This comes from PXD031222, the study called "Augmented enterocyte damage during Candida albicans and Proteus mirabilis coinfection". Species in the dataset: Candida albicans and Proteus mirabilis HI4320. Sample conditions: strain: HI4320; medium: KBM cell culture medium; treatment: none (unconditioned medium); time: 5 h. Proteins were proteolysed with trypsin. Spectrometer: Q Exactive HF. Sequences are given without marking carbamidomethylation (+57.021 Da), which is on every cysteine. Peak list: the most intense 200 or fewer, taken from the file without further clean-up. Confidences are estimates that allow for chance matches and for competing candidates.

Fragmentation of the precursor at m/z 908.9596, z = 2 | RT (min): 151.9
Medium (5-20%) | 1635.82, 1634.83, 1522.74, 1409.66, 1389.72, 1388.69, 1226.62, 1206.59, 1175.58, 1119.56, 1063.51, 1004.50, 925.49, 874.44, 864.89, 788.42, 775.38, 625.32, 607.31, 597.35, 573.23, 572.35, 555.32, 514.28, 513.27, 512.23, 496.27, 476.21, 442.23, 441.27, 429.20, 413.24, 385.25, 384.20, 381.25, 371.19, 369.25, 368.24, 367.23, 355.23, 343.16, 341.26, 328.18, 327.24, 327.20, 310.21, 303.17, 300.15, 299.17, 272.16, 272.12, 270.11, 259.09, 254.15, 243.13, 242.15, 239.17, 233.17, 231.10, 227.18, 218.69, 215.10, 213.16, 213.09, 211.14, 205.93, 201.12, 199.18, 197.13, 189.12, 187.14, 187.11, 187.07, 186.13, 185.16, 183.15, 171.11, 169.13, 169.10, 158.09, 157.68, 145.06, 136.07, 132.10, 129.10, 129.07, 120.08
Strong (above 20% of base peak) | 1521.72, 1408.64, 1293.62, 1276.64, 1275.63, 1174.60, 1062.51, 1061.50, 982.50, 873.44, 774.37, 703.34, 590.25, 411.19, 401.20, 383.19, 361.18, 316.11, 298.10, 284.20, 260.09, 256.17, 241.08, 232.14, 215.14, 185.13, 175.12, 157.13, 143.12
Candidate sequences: {"EEGLLTLGMVAINDEGR": "very high, 99%"}
Monoisotopic mass: 1815.9037 Da
Explained intensity: 41%
Backbone bonds with an ion: 14 of 16
Precursor neutral mass: 1815.905 Da
Stretches of unproven order: G8-M9
Explained peaks:
y1 175.12
y2 232.14
y3 361.18
y4 476.21
y5 590.25
y6 703.34
y7 774.37
y8 873.44
y10 1061.50
y11 1174.60
y12 1275.63
b2 259.09
b3 316.11
b4 429.20
y1-NH3 158.09
y5-NH3 573.23
b2-H2O 241.08
b3-H2O 298.10
b4-H2O 411.19
b6-H2O 625.32
a2 231.10
a4 401.20
internal-TLG-H2O 254.15
internal-TLG 272.16
internal-GLL 284.20
internal-AIN 299.17
internal-EGL 300.15
internal-IND 343.16
y7 M+1 775.38
y8 M+1 874.44
y10 M+1 1062.51
y10 M+2 1063.51
y12 M+1 1276.64
Another precursor seems to contribute: IAALVAAGVDVLLIDSSHGHSEGVLQR (3+), giving b2 185.13, b3 256.17, y2 303.17, b4 369.25, y5 572.35, y7 788.42, y8 925.49, y9 982.50, y10 1119.56, y15 1634.83